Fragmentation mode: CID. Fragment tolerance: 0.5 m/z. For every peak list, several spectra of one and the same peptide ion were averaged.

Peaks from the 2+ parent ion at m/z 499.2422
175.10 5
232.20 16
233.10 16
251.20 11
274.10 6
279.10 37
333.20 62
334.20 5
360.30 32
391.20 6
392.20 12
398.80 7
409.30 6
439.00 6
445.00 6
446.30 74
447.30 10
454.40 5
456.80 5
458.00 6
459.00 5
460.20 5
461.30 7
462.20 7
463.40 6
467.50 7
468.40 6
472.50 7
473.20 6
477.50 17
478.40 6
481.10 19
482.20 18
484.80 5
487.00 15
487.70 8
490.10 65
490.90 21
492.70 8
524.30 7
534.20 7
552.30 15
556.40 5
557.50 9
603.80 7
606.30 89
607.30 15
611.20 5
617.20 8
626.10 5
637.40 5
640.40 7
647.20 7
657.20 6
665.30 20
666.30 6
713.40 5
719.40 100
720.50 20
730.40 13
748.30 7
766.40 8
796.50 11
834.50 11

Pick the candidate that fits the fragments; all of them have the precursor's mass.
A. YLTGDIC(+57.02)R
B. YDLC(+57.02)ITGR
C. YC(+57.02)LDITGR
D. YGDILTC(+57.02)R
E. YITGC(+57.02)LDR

B, namely YDLC(+57.02)ITGR. Matched b and y ions: 2 for A, 13 for B, 8 for C, 2 for D and 2 for E.

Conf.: 99%
Peak identities: 175.10 is y1 +R, 232.20 is y2 +G, 333.20 is y3 +T, 446.30 is y4 +I, 606.30 is y5 +C(+57.02), 719.40 is y6 +L, 360.30 is y6^2+, 834.50 is y7 +D, 279.10 is b2 +YD, 392.20 is b3 +L, 552.30 is b4 +C(+57.02), 665.30 is b5 +I, 766.40 is b6 +T, 534.20 is b4-H2O, 748.30 is b6-H2O, 251.20 is a2, 490.10 is precursor-H2O^2+, 447.30 is y4 13C, 607.30 is y5 13C, 666.30 is b5 13C, 720.50 is y6 13C